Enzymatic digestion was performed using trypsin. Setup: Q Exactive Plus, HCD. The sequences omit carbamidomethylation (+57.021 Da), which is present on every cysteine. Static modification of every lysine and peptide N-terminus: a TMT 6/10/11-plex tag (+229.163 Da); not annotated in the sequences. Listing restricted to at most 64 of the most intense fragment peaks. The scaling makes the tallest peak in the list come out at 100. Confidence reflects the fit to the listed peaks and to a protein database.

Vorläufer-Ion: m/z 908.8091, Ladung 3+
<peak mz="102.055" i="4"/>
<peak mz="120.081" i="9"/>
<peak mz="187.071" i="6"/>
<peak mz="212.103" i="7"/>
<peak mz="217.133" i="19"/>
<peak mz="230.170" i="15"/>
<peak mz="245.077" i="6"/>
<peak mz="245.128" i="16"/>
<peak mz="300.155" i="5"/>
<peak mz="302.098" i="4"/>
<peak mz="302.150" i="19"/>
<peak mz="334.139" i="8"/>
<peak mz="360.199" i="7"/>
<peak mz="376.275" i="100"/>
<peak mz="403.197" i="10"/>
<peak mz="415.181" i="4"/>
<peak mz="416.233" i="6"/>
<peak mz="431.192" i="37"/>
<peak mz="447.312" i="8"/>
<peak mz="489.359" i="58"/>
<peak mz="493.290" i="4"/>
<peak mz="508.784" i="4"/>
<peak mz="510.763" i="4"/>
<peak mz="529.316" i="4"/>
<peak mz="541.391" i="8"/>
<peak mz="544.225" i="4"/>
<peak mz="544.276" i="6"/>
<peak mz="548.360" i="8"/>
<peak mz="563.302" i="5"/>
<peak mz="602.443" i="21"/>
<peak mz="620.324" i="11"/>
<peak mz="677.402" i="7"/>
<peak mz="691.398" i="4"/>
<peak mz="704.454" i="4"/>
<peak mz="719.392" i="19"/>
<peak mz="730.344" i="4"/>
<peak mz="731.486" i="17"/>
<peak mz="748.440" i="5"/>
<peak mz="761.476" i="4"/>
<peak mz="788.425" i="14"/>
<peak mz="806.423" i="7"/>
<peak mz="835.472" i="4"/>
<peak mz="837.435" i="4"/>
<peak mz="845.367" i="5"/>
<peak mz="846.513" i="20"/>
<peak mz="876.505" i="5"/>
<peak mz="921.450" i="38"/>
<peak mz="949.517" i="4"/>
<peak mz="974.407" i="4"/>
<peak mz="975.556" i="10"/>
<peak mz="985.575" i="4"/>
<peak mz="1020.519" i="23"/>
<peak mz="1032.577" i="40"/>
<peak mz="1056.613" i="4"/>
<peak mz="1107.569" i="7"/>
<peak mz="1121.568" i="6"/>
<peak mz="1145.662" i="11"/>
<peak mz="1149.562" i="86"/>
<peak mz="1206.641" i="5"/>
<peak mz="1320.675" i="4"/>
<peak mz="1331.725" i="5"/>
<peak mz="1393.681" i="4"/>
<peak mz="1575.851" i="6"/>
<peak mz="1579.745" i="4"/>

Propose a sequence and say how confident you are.
GEFGVSDVEPFGELGEDELLK (very strong)

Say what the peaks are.
376.275 y1, 1149.562 b9, 489.359 y2, 1032.577 y7, 921.450 b7, 431.192 internal EPFG, 1020.519 b8, 602.443 y3, 846.513 y5, 302.150 internal PFG, 719.392 b5, 217.133 internal PF-28, 731.486 y4, 245.128 internal PF, 230.170 whole tag, 788.425 y12(2+), 620.324 b4, 1145.662 y8, 975.556 y6, 120.081 imm. F, 334.139 internal EFG, 806.423 b6, 187.071 internal GE, 544.276 internal PFGEL, 1575.851 y12, 1121.568 a9, 245.077 internal ED, 416.233 b2, 1331.725 y10, 300.155 internal GEL, 563.302 b3, 1393.681 b11, 1579.745 b13, 302.098 internal GED, 415.181 internal LGED, 102.055 imm. E, 691.398 a5